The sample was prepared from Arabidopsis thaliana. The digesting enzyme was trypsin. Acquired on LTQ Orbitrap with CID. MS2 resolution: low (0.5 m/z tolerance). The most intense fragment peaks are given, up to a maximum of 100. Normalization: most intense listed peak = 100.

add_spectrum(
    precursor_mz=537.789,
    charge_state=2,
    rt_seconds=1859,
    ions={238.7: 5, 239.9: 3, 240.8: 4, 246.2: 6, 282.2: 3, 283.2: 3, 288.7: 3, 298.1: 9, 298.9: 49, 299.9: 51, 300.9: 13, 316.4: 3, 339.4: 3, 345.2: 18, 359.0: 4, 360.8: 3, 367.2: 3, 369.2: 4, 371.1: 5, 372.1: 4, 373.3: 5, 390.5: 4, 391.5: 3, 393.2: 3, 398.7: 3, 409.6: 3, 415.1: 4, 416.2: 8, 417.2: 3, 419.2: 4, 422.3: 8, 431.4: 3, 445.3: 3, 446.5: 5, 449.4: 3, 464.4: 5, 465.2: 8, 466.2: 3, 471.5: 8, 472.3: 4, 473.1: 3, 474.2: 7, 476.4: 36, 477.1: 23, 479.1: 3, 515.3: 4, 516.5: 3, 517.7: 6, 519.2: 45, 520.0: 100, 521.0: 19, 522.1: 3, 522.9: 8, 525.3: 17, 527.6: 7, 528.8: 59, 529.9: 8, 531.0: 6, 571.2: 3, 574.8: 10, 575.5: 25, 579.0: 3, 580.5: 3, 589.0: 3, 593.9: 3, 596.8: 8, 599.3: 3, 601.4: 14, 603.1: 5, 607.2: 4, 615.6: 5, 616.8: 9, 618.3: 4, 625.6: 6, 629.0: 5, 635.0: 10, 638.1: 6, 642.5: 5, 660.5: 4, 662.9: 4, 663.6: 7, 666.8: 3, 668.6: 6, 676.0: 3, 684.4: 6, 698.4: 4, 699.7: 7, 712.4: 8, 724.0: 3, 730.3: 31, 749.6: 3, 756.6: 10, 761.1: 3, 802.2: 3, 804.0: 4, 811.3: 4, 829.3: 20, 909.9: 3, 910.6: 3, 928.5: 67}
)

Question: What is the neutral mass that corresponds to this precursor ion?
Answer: The neutral mass is 1073.563 Da, from (m/z − 1.00728) × 2.

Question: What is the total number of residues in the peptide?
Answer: The peptide is 10 residues long.

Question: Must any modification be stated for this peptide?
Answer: None.

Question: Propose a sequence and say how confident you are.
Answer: ALDSITEVVQ
Est. probability: 98%
Competing matches: n/a

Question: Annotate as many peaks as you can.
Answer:
y2	246.2
b3-H2O	282.2
b3	299.9
y3	345.2
b4-H2O	369.2
y4	474.2
prec-H2O++	528.8
y5	575.5
b6	601.4
b7-H2O	712.4
b7	730.3
b8	829.3
b9	928.5

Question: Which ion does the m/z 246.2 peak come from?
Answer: m/z 246.2: y2, the last 2 residues (VQ), charge 1+.